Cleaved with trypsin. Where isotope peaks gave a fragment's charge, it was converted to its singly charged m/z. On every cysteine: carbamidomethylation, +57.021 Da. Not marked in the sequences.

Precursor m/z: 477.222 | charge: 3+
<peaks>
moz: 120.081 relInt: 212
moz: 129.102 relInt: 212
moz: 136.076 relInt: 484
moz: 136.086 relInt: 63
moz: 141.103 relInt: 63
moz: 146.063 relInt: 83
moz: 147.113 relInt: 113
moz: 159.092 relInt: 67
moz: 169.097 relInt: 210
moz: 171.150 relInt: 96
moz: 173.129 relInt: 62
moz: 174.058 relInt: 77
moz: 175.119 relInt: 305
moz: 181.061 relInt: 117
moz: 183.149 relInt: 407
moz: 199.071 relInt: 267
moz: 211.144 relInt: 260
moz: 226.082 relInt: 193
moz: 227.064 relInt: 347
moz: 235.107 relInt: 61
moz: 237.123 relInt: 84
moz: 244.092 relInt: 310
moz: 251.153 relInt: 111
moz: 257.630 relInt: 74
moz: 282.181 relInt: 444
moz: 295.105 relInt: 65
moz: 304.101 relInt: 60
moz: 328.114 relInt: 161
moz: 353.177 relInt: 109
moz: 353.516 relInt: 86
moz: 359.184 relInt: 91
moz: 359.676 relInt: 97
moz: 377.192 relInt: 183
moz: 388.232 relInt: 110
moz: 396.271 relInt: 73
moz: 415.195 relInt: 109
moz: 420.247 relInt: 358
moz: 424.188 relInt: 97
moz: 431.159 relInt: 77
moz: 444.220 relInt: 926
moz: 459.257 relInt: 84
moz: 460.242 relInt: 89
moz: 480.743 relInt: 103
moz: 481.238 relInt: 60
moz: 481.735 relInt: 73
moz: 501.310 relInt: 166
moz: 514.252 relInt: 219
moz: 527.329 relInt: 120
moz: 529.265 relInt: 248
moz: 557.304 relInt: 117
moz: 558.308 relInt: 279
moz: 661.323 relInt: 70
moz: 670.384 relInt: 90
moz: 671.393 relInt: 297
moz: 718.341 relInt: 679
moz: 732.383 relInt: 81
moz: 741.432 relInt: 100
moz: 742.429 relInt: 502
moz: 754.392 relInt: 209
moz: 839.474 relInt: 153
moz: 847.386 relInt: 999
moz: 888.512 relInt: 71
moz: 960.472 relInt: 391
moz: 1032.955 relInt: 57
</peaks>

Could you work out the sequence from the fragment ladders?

Precursor at m/z 477.222 and 3+, hence neutral mass 1428.644 Da.

y ladder (C-terminus first), start = water + proton (19.018):
y1 175.119: +156.101 = R
y 377.192: +202.073 = a gap (could be A + M, or D + S, in either order)
y 514.252: +137.060 = H
y 661.323: +147.071 = F
y 718.341: +57.018 = G
y 847.386: +129.045 = E
y 960.472: +113.086 = L/I
Step from the final y ion to the whole peptide (MH+): 469.18 = residues not identified by this step

The steps fix <469.18>LEGFH<202.073>R, where a mass stands for residues that they leave open. L is written for L/I.

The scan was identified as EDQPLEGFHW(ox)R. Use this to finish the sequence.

EDQP accounts for the 469.18 gap (calc. 469.181).
W(ox) accounts for the 202.073 gap (calc. 202.074).
Calculated mass 1428.642 Da; observed 1428.644 Da.

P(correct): 90%
Fragment matches:
  847.39 y6
  718.34 y5
  960.47 y7
  227.06 b2-H2O
  175.12 y1
  529.27 y8++
  514.25 y3
  120.08 Imm-F
  377.19 y2
  353.18 y8+++
  415.20 y6-H2O++
  480.74 y7++
  359.68 y5++
  359.18 y2-H2O
  257.63 y3++
  661.32 y4
  159.09 Imm-W